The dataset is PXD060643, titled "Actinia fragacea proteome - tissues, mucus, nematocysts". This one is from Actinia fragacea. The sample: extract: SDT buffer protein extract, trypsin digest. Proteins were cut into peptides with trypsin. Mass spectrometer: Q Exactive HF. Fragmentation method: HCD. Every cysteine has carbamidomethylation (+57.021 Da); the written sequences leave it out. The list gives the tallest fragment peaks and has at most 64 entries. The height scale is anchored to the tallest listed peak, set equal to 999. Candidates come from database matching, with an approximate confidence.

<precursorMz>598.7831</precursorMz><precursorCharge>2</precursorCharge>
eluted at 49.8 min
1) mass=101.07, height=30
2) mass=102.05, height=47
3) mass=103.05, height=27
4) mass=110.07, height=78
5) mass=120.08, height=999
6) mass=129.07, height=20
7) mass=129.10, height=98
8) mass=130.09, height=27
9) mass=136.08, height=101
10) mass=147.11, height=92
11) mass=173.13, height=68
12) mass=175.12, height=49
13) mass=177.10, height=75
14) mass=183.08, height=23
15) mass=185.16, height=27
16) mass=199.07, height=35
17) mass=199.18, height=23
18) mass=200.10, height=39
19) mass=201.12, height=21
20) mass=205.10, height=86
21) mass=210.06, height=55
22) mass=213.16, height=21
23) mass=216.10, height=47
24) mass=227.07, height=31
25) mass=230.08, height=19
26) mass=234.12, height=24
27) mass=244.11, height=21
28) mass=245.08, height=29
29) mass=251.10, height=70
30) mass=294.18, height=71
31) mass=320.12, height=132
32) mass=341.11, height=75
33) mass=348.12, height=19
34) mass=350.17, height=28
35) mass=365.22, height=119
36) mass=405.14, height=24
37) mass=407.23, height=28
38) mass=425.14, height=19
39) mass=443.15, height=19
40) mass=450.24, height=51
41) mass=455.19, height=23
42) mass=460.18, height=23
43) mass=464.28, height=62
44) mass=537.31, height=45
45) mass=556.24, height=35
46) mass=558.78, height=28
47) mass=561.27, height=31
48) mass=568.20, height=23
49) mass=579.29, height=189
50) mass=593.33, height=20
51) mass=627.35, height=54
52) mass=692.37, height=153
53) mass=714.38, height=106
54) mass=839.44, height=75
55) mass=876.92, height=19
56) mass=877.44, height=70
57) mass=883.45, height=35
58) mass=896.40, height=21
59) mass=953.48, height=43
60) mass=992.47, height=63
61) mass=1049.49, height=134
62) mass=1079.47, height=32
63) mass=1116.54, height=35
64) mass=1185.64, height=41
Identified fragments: 147.11 (y1), 294.18 (y2), 365.22 (y3), 464.28 (y4), 627.35 (y5), 714.38 (y6), 877.44 (y7), 992.47 (y8), 1049.49 (y9), 205.10 (b2), 320.12 (b3), 129.10 (y1-H2O), 130.09 (y1-NH3), 177.10 (a2), 251.10 (int(YS)), 350.17 (int(SYV)), 120.08 (imm(F)), 136.08 (imm(Y))
Rank 1: FGDYSYVAFK
P(correct): 0.99
Elemental formula: C59H77N11O16
Monoisotopic mass: 1195.5550 Da
Error: -2.8 ppm
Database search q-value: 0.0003
Precursor neutral mass: 1195.552 Da
Cleavage: one end was not made by the enzyme